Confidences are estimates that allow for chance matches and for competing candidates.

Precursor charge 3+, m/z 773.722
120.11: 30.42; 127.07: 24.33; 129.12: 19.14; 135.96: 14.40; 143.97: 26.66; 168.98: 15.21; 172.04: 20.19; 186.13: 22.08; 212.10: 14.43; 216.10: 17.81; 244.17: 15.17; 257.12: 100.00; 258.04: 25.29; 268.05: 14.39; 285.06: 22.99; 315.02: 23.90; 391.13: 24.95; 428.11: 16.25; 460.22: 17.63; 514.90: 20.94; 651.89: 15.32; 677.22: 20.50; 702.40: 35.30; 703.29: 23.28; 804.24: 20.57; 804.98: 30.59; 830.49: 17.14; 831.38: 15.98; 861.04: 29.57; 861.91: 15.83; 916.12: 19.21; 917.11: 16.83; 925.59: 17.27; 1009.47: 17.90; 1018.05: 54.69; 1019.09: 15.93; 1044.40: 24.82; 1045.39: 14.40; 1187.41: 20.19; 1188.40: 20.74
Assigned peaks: y4 460.22 | y7 830.49 | y10 1187.41 | y11^2 651.89 | y14^2 804.24 | y15^2 861.04 | y16^2 925.59 | y18^2 1018.05 | b1 172.04 | b2 285.06 | b2-17 268.05 | a1 143.97 | a2 or y2-18 257.12 | y6 or y12^2 702.40 | imm F 120.11
First choice: (+57.02)-NLGQELGFTDDELQEIANKK
Assignment confidence: 0.75

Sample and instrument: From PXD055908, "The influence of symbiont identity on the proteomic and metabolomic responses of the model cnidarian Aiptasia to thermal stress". Sample organism: Exaiptasia diaphana. Host fraction separated from symbionts by centrifugation, freeze-dried; proteins from metabolite-extraction pellet by filter-aided prep (SDC, reduction, alkylation, trypsin), C18 desalting; nanoLC C18 gradient, Orbitrap Fusion Lumos DDA top-20 HCD, ion-trap MS2. Conditions of this sample: material: host tissue fraction (symbionts removed). Peptides were produced with trypsin as the protease. The instrument was Orbitrap Fusion Lumos, and the fragmentation method was HCD. MS2 resolution: low (0.5 m/z tolerance).